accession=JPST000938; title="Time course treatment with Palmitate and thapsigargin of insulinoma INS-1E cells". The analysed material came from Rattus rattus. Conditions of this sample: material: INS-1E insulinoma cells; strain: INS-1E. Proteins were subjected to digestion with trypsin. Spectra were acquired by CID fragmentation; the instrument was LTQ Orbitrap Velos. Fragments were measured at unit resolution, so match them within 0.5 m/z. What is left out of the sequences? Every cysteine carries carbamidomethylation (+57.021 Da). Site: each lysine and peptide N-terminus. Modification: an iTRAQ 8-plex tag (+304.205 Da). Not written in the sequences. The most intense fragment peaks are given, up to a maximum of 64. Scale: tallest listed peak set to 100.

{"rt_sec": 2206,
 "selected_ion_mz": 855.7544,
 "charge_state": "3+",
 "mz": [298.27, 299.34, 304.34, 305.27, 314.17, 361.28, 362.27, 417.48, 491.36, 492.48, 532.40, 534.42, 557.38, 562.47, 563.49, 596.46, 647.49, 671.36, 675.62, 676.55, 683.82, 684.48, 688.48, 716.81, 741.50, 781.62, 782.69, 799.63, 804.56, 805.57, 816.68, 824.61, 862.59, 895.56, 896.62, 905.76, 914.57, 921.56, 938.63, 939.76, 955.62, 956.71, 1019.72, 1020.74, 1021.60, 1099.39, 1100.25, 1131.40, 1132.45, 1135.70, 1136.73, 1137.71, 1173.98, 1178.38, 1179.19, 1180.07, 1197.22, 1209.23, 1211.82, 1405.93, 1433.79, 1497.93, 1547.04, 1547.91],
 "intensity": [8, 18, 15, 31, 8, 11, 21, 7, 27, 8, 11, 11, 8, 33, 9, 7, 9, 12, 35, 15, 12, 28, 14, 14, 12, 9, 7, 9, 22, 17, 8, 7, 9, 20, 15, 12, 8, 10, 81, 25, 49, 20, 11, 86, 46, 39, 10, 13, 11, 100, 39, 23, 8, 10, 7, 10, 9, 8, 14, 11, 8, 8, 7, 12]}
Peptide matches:
1. GEAIETDDTM(+15.99)GGIPAVNGRGER, 0.99
Mass error: -1.2 ppm | Bond coverage: 13 of 21 | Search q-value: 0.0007 | Protein: Phosphatidylinositol 4-phosphate 5-kinase type-1 gamma (Pip5k1c, Q5I6B8) | Protein positions: 368-389 | Measured neutral mass: 2564.241 Da
Identified fragments: y2 = 304.34; y3 = 361.28; b1 = 362.27; b2 = 491.36; b2 13C = 492.48; a3 = 534.42; y5-NH3 = 557.38; b3 = 562.47; a4 = 647.49; y6-NH3 = 671.36; b4 = 675.62; b4 13C = 676.55; y6 = 688.48; b5 = 804.56; b6 = 905.76; y9-NH3 = 938.63; y9 = 955.62; y9 13C = 956.71; b7 = 1020.74; b7 13C = 1021.60; b8 = 1135.70; b8 13C = 1136.73; b12 = 1497.93